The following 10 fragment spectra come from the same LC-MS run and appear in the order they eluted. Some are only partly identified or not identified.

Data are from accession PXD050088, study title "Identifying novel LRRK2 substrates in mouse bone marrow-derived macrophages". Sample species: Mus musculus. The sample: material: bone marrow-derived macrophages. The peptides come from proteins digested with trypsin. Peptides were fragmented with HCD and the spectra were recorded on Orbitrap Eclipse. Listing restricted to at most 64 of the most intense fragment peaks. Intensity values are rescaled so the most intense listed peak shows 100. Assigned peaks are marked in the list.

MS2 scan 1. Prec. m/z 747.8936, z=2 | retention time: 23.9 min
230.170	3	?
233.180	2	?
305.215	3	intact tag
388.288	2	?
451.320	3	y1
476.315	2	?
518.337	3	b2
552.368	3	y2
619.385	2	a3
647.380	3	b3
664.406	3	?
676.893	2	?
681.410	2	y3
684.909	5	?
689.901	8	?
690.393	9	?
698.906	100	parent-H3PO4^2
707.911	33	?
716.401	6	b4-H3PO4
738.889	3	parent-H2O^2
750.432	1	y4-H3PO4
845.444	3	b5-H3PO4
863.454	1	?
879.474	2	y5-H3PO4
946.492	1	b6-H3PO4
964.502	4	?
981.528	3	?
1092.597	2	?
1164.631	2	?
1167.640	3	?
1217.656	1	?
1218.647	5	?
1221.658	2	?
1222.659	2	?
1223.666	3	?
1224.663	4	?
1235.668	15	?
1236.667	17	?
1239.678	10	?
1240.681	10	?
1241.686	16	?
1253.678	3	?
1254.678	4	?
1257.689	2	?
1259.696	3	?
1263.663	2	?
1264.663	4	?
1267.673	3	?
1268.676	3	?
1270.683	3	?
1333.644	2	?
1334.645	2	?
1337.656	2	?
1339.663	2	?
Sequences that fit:
  (+304.21)-GRES(+79.97)ETK(+304.21): very strong, 99%
Calculated monoisotopic mass: 1493.7736 Da; Matched intensity: 40%; Protein's organism: Mus musculus

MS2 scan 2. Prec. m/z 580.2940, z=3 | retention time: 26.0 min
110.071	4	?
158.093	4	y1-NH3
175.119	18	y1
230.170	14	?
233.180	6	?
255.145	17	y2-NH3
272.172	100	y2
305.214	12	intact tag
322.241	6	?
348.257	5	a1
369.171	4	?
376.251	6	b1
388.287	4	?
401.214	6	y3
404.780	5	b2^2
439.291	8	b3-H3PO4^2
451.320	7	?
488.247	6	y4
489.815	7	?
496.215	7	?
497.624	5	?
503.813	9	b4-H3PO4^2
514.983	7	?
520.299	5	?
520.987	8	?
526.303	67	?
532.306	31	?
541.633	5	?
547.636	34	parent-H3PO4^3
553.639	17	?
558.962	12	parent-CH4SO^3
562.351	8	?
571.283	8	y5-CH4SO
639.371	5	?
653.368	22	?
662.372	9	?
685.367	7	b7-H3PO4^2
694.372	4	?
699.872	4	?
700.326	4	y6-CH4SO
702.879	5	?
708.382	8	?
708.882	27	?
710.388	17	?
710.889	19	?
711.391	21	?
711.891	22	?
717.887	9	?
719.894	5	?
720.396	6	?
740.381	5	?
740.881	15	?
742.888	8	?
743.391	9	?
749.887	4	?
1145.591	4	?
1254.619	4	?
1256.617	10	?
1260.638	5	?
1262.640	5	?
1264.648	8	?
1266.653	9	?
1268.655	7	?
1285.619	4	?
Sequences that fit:
  (+304.21)-AK(+304.21)S(+79.97)EM(+15.99)SEPR: very strong, 99%
Calculated monoisotopic mass: 1737.8618 Da; Matched intensity: 35%; Protein's organism: Mus musculus

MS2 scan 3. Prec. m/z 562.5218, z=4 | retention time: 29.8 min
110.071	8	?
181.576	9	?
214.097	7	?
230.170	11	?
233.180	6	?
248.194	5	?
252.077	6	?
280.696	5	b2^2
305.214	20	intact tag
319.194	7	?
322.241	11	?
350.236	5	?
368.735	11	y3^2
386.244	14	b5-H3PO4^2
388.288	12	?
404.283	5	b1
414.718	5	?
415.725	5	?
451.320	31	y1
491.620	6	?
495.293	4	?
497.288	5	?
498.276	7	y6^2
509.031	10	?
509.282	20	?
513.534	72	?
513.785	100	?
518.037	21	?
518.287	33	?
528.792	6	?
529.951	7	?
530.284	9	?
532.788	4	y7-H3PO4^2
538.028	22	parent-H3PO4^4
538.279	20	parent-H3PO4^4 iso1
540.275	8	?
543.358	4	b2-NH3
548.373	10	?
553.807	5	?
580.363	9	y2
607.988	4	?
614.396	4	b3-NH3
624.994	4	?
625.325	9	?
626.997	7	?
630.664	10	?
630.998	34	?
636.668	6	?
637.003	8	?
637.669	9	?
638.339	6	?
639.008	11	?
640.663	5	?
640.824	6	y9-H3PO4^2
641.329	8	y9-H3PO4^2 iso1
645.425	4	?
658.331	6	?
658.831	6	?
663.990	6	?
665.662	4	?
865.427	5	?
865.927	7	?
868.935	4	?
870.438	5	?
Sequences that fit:
  (+304.21)-VRAAS(+79.97)SES(+79.97)SGDREK(+304.21): moderate, 80%
  (+304.21)-VRAAS(+79.97)S(+79.97)ESSGDREK(+304.21): very weak, 10%
  (+304.21)-VRAAS(+79.97)SESS(+79.97)GDREK(+304.21): very weak, 10%
The site of the modification is ambiguous.
Protein's organism: Mus musculus

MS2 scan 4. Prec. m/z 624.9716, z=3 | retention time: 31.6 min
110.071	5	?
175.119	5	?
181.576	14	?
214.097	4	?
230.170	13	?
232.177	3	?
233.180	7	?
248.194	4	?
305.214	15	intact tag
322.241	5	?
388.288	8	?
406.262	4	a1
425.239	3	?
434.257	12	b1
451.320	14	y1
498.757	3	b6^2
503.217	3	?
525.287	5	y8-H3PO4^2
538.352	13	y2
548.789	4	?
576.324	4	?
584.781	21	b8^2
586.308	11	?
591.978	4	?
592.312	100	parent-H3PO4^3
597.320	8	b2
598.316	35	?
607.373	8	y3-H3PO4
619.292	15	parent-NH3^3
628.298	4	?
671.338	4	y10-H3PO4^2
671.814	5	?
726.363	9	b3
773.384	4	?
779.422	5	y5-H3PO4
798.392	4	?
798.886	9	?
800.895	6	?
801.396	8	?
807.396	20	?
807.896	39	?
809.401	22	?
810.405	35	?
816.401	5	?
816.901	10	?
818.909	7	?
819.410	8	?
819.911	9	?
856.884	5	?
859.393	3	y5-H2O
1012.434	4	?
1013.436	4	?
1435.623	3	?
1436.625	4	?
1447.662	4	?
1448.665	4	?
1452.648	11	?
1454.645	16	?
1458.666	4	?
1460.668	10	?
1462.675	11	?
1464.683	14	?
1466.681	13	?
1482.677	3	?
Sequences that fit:
  (+304.21)-EYEGGRGDS(+79.97)SK(+304.21): very strong, 98%
Calculated monoisotopic mass: 1871.8912 Da; Matched intensity: 35%; Protein's organism: Mus musculus

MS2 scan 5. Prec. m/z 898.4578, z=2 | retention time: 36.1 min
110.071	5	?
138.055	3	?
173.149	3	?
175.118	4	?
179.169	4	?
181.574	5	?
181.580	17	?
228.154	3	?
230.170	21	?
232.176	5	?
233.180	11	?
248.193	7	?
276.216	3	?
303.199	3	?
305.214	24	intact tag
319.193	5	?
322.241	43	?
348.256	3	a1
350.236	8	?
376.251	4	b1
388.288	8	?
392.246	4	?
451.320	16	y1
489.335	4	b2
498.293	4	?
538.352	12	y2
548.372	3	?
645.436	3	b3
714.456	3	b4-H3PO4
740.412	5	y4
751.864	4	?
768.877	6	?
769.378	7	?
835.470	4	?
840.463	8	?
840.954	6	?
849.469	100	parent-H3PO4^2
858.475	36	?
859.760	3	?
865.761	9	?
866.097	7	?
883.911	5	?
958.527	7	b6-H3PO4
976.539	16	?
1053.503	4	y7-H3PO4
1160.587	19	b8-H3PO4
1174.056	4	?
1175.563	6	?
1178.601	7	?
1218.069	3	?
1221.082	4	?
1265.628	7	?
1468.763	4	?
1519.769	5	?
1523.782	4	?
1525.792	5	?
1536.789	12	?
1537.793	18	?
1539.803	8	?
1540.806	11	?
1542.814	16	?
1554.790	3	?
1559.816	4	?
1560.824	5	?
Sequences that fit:
  (+304.21)-ALRS(+79.97)EDSDSK(+304.21): weak, 55%
  (+304.21)-ALRSEDS(+79.97)DSK(+304.21): weak, 40%
The site of the modification is ambiguous.
Protein's organism: Mus musculus

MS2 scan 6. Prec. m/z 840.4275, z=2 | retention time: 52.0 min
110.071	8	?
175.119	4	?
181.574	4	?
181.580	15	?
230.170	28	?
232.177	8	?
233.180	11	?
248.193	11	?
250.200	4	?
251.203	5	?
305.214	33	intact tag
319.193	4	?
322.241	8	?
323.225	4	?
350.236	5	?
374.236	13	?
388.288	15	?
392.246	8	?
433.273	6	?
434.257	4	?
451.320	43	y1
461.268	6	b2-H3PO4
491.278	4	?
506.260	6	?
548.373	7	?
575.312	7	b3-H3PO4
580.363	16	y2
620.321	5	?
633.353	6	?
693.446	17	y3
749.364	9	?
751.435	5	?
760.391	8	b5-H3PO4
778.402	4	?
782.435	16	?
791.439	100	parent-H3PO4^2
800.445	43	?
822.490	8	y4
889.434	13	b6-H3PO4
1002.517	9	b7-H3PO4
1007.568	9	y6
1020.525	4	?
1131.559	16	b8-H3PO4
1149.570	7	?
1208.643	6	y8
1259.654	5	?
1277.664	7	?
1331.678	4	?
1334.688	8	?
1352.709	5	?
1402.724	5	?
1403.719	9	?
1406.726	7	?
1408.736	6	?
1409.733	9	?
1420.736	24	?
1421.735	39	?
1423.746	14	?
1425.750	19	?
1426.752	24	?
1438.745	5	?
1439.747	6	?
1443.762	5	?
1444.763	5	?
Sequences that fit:
  (+304.21)-S(+79.97)SNGQELEK(+304.21): moderate, 80%
  (+304.21)-SS(+79.97)NGQELEK(+304.21): very weak, 15%
The site of the modification is ambiguous.
Protein's organism: Mus musculus

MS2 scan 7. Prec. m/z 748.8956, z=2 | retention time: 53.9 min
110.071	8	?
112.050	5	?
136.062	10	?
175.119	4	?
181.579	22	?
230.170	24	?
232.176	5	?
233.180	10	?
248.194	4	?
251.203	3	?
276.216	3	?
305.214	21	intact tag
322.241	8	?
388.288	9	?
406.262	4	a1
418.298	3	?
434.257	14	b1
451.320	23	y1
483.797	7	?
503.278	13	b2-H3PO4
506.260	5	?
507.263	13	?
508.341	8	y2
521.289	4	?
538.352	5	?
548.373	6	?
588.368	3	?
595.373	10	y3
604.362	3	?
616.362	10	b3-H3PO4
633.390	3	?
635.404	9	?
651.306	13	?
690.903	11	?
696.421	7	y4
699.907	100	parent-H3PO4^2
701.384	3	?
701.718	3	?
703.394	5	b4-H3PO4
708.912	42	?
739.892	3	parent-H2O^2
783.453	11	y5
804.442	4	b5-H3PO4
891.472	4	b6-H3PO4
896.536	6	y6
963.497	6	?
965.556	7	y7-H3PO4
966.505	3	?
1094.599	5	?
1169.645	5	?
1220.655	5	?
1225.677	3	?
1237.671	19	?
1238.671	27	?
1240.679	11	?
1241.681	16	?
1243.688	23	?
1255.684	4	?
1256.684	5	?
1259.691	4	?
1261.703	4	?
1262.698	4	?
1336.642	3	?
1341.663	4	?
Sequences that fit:
  (+304.21)-ES(+79.97)LSTSGK(+304.21): very strong, 98%
Calculated monoisotopic mass: 1495.7780 Da; Matched intensity: 38%; Protein's organism: Mus musculus

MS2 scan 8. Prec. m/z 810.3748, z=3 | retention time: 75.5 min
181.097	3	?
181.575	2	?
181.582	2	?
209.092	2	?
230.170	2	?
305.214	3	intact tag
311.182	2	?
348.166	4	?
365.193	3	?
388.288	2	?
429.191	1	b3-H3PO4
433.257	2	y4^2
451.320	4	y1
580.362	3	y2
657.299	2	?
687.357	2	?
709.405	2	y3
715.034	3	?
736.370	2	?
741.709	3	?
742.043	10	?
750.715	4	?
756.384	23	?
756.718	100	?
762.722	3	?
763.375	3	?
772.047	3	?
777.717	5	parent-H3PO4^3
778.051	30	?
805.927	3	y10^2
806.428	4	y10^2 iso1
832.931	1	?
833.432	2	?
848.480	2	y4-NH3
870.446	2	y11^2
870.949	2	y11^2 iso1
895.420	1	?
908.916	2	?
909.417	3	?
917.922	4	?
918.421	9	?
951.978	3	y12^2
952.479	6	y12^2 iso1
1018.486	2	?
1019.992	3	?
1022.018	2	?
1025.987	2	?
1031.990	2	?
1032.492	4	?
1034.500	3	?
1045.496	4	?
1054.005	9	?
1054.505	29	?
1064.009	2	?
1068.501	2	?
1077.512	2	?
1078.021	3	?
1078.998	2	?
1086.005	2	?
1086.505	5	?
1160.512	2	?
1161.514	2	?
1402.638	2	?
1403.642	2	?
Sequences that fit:
  (+42.01)-T(+79.97)M(+15.99)RYENFQNLEREEK(+304.21): weak, 55%
  (+42.01)-TM(+15.99)RY(+79.97)ENFQNLEREEK(+304.21): very weak, 35%
The site of the modification is ambiguous.
Protein's organism: Mus musculus

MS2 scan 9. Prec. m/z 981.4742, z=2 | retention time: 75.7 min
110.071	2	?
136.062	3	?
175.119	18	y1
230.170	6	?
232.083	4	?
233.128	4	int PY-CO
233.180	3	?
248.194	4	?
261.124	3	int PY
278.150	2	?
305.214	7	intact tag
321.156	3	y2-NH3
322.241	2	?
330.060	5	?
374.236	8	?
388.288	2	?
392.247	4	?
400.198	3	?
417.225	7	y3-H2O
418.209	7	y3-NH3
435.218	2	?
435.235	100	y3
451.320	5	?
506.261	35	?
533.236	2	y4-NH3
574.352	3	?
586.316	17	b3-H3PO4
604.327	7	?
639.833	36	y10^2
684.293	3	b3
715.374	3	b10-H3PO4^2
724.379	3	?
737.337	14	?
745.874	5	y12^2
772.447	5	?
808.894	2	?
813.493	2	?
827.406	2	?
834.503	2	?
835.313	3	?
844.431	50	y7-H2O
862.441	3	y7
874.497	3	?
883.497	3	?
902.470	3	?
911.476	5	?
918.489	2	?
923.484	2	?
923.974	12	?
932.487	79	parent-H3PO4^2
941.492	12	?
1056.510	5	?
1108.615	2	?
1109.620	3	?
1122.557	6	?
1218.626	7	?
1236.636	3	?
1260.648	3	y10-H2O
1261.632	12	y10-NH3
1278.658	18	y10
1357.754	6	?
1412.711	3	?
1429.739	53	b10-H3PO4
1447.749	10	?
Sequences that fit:
  (+304.21)-S(+79.97)PDPYRLAQDPYR: very strong, 99%
Calculated monoisotopic mass: 1960.9369 Da; Matched intensity: 66%; Protein's organism: Mus musculus

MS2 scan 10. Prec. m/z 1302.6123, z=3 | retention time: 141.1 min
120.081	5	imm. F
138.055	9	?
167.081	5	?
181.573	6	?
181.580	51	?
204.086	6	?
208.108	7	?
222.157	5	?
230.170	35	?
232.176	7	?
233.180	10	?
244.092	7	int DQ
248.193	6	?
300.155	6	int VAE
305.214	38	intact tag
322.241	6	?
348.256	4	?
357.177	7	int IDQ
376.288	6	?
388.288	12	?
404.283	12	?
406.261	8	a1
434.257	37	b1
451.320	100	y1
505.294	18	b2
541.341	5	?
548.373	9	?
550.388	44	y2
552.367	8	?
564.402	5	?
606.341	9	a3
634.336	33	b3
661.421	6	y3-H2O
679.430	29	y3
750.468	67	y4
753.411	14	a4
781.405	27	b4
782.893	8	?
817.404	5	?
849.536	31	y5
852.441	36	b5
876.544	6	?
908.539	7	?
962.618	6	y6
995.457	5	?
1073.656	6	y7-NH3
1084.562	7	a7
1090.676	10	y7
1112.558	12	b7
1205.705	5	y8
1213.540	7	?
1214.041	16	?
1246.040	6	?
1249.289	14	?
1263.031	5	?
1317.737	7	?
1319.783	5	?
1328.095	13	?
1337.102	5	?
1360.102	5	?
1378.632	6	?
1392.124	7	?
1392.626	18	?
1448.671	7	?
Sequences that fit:
  (+304.21)-EAEFAPYPRM(+15.99)DS(+79.97)YEQEEDIDQIVAEVK(+304.21): weak, 60%
  (+304.21)-EAEFAPYPRM(+15.99)DSY(+79.97)EQEEDIDQIVAEVK(+304.21): very weak, 35%
The site of the modification is ambiguous.
Protein's organism: Mus musculus